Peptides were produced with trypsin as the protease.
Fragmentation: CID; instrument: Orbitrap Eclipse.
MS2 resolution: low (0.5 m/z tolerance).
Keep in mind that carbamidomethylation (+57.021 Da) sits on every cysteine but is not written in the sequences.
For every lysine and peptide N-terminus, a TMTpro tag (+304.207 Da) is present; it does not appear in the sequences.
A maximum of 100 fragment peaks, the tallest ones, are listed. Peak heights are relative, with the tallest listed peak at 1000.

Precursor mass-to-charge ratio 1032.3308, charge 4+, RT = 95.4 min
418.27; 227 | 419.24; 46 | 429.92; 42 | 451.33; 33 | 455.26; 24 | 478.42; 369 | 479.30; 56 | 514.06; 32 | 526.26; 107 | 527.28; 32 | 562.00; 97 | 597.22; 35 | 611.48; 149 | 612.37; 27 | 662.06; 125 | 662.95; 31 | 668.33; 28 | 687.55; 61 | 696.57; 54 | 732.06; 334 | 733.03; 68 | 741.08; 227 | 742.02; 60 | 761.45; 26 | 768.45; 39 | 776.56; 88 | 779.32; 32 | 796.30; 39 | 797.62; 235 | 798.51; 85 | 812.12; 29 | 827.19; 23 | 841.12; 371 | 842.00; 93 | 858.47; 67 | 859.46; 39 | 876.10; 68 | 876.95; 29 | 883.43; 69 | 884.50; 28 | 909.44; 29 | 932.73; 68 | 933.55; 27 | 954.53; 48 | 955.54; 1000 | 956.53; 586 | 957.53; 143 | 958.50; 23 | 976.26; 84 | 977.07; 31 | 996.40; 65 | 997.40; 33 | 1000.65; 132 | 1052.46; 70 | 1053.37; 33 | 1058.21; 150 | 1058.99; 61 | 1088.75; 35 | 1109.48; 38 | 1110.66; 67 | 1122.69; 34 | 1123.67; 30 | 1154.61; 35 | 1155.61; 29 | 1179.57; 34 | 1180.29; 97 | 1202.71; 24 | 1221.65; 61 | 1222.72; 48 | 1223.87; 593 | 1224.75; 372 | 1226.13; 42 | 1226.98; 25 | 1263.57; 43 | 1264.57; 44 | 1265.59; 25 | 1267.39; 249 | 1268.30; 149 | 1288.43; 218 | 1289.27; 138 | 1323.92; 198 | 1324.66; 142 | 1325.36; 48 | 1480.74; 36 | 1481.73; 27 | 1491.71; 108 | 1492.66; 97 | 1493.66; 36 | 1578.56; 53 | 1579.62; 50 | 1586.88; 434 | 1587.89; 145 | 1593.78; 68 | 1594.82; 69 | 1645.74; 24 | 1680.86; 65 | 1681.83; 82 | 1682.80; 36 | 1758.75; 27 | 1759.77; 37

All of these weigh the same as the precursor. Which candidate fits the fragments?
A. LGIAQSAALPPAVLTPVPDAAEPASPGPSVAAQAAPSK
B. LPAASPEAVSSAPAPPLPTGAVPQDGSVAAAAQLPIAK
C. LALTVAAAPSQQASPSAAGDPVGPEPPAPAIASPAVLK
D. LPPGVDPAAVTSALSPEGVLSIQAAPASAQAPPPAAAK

Chosen: D (LPPGVDPAAVTSALSPEGVLSIQAAPASAQAPPPAAAK). Matched b and y fragment ions: 6 for A, 6 for B, 3 for C and 28 for D.

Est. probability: 0.99
Ions assigned: 418.27 (b(1)); 419.24 (b(1) 13C); 451.33 (y(1)); 478.42 (y(7)++); 562.00 (b(9)++); 611.48 (b(10)++); 662.06 (b(11)++); 741.08 (y(13)++ or b(13)++); 761.45 (y(5)); 768.45 (b(5)); 776.56 (y(14)++); 797.62 (b(14)++); 841.12 (b(15)++); 858.47 (y(6)); 859.46 (y(6) 13C); 883.43 (b(6)); 884.50 (b(6) 13C); 955.54 (y(7)); 956.53 (y(7) 13C); 976.26 (y(18)++); 1088.75 (b(20)++); 1110.66 (y(21)++); 1122.69 (b(9)); 1123.67 (b(9) 13C); 1154.61 (y(9)); 1155.61 (y(9) 13C); 1221.65 (b(10)); 1222.72 (b(10) 13C); 1223.87 (y(23)++); 1267.39 (y(24)++); 1288.43 (b(24)++); 1323.92 (y(25)++ or b(25)++); 1593.78 (b(14)); 1594.82 (b(14) 13C); 1680.86 (b(15)); 1681.83 (b(15) 13C)